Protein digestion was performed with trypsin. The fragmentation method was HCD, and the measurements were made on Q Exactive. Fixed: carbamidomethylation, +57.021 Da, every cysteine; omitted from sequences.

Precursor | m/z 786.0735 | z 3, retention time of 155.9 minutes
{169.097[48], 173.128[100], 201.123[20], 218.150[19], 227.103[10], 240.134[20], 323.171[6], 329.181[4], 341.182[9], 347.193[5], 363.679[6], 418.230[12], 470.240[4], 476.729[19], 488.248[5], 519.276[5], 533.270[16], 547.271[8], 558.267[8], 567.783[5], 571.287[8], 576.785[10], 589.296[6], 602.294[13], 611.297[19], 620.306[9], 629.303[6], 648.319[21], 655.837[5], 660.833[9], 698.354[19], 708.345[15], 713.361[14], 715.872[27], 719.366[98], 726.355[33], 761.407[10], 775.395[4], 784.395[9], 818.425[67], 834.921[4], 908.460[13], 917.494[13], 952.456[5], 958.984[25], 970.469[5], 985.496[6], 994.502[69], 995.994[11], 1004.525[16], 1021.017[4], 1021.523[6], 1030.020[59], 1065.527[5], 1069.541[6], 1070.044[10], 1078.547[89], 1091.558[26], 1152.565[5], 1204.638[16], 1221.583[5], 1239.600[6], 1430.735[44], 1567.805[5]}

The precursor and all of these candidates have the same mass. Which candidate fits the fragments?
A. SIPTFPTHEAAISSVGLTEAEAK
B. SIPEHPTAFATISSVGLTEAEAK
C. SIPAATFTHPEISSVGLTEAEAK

It is C, SIPAATFTHPEISSVGLTEAEAK.

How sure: 0.99
Labelled peaks: a2 at 173.128, y21 3+ at 719.366, y21 2+ at 1078.547, y19 2+ at 994.502, y8 at 818.425, y20 2+ at 1030.020, int(PA) at 169.097, y14 at 1430.735, y14 2+ at 715.872, y11 at 1091.558, y18 2+ at 958.984, y6 at 648.319, int(PAA) at 240.134, b2 at 201.123, y2 at 218.150, y10 at 1004.525, y12 at 1204.638, y17 2+ at 908.460, y9 at 917.494, y4 at 418.230, y7 at 761.407, b11 2+ at 576.785, int(PE) at 227.103, y21-H2O 2+ M+1 at 1070.044, int(PAAT) at 341.182, y15 2+ at 784.395, y5 at 547.271, y21-H2O 2+ at 1069.541, y20-H2O 2+ M+1 at 1021.523, int(PAATFT) at 589.296, y19-H2O 2+ at 985.496, b11-H2O 2+ at 567.783, y3 at 347.193, int(PAATF) at 488.248, y15 at 1567.805, b11 at 1152.565, y20-H2O 2+ at 1021.017, y16 2+ at 834.921, y3-H2O at 329.181, y15-H2O 2+ at 775.395